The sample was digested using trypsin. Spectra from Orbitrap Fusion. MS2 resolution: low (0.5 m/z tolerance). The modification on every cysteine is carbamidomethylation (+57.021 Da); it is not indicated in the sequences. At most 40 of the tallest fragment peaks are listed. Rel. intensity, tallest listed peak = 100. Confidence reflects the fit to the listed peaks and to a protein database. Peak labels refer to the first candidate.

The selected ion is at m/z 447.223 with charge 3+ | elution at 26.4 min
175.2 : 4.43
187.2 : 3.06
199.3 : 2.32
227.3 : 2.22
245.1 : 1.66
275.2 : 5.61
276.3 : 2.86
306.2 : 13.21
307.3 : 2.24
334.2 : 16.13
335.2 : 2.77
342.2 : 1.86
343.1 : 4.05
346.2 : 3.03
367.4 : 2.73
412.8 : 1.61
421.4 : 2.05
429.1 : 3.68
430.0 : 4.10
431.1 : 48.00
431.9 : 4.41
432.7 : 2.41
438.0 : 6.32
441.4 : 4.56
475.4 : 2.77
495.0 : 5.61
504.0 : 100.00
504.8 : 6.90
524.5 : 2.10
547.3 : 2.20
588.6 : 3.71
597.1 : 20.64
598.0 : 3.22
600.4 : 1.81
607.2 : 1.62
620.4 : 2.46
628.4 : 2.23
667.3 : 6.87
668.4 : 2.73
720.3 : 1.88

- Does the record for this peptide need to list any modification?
  Negative.

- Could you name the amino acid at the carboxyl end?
  It is lysine (K).

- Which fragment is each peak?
  275.2 -> y2, 306.2 -> a2, 334.2 -> b2, 367.4 -> y6²⁺, 475.4 -> y8²⁺, 504.0 -> y9²⁺, 597.1 -> y10²⁺ or b10²⁺, 607.2 -> b5, 620.4 -> y5, 720.3 -> b6

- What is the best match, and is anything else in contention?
  FWGSELTEDKK
Match confidence: almost certain, 99%

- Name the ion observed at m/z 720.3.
  The ion at m/z 720.3 is b6, corresponding to the first 6 residues (FWGSEL), charge 1+.

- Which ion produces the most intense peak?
  The peak at m/z 504.0 is the ion y9²⁺, which here means the last 9 residues (GSELTEDKK), charge 2+.

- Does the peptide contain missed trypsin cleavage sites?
  Cleavage was missed after K10, for a total of 1.

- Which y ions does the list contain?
  y2, y5, y6, y8 and y9.